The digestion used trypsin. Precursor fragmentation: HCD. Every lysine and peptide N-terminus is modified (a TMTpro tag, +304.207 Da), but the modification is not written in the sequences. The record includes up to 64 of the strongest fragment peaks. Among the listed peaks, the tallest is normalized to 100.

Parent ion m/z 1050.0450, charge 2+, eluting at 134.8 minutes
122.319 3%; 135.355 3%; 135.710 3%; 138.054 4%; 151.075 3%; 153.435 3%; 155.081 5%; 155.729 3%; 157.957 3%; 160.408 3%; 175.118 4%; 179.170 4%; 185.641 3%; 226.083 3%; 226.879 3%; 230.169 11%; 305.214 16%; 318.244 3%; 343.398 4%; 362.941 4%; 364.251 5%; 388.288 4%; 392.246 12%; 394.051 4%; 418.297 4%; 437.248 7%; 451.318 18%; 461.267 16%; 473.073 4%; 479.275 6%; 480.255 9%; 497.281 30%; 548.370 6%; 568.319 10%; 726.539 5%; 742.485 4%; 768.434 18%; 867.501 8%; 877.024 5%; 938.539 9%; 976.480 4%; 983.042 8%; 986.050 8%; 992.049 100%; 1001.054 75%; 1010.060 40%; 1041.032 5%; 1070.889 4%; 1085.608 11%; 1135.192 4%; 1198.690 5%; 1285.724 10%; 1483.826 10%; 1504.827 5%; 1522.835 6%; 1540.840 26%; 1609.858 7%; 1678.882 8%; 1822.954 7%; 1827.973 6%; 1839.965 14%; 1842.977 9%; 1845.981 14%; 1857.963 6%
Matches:
* SS[+79.9663]GPTSLFAVTVAPPGAR (prob. 80%)
* SSGPT[+79.9663]SLFAVTVAPPGAR (prob. 15%)
Ions assigned for the leading candidate: int. GP at 155.081 | y1 at 175.118 | intact tag at 305.214 | a1 at 364.251 | b1 at 392.246 | b2-H3PO4 at 461.267 | y5-NH3 at 480.255 | y5 at 497.281 | y6 at 568.319 | y8 at 768.434 | y9 at 867.501 | y10 at 938.539 | parent-H3PO4^2+ at 1001.054 | parent-H2O^2+ at 1041.032 | y11 at 1085.608 | y12 at 1198.690 | y13 at 1285.724 | y15 at 1483.826 | b13-H3PO4 at 1504.827 | y16-H2O at 1522.835 | y16 at 1540.840 | y17-H3PO4 at 1609.858